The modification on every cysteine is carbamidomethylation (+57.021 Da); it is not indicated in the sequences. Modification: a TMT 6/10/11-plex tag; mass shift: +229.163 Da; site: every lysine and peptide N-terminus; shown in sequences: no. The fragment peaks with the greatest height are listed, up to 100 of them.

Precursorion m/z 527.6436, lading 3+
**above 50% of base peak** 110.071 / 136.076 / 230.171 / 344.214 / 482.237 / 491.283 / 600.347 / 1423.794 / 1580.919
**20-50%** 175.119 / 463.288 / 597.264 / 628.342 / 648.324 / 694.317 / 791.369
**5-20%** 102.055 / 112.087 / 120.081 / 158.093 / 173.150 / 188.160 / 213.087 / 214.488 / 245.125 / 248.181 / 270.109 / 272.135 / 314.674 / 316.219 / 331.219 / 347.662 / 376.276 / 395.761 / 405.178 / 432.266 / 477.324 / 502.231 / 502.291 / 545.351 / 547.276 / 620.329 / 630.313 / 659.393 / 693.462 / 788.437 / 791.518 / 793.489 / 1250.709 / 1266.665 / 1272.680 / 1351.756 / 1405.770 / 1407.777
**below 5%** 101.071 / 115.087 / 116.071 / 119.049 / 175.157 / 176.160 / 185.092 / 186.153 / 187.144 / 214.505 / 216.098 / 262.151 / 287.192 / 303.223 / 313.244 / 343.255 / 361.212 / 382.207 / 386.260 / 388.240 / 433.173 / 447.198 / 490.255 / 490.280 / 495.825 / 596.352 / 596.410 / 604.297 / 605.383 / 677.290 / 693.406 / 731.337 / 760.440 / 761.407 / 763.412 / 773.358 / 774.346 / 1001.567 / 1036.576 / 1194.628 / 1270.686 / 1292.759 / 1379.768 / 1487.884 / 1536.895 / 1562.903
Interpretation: TTLNEFKNR
Assignment confidence: probable
Elemental formula: C64[13C]8H119N17[15N]2O20; Theoretical neutral mass: 1579.9088 Da; Precursor error: +0.1 ppm; Share of listed intensity explained: 22%; Bonds covered: 7 of 8; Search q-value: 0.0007; Precursor neutral mass: 1579.909 Da
Annotation: 230.17: tag ion; 1580.92: precursor; 175.12: y1; 120.08: immonium F; 432.27: b2; 793.49: y4; 158.09: y1-NH3; 659.39: b4; 788.44: b5; 545.35: b3; 112.09: immonium R-NH3; 331.22: b1; 1250.71: y8; 272.14: y2-NH3; 102.06: immonium E; 303.22: a1; 1292.76: b7; 1036.58: y6; 760.44: a5

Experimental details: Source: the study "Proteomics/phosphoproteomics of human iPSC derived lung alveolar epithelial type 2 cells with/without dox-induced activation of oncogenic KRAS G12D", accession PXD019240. Species of origin: Homo sapiens. Digest: trypsin. Run on Q Exactive HF-X. Where isotope peaks gave a fragment's charge, it was converted to its singly charged m/z.